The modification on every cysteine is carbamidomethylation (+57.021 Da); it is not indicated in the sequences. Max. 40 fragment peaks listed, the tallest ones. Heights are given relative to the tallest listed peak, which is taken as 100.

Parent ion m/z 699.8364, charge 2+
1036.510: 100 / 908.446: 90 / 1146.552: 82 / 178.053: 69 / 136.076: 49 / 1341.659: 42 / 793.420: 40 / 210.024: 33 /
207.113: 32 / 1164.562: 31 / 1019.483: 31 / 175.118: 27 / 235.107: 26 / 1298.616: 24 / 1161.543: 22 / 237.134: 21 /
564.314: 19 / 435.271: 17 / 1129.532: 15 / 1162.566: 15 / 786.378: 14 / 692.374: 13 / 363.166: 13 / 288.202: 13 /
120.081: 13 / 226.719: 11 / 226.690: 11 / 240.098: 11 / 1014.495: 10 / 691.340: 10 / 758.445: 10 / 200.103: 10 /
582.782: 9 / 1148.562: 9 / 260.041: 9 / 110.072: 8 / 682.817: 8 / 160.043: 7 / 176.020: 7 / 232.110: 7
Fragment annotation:
1036.510: y8
908.446: y7
1146.552: y9-H2O
136.076: imm(Y)
793.420: y6
207.113: a2
1164.562: y9
1019.483: y8-NH3
175.118: y1
235.107: b2
564.314: y4
435.271: y3
692.374: y5
363.166: b3
288.202: y2
120.081: imm(F)
200.103: internal AQ
582.782: y9²⁺
First choice: YAQQDTQEFLR, very strong
PTMs: none
Molecular formula: C61H91N17O21
Error: +0.5 ppm
Cleavages seen: 9 of 10
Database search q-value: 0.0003
From protein: Ubiquitin carboxyl-terminal hydrolase 20 (USP20, Q9Y2K6)
Residues: 227-237
Peptide ends: one end was not made by the enzyme
Stretches of unproven order: Y1-A2

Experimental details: Sample source (organism): Homo sapiens. Experimental condition: material: cell lysate immunoprecipitate; genotype: USP20-Flag overexpression; treatment: anti-Flag (USP20-Flag) pull-down. Protease for the digest: trypsin. Instrument = Orbitrap Exploris 480. Multiply charged fragments may be listed at their singly charged m/z, since the data were charge-deconvoluted.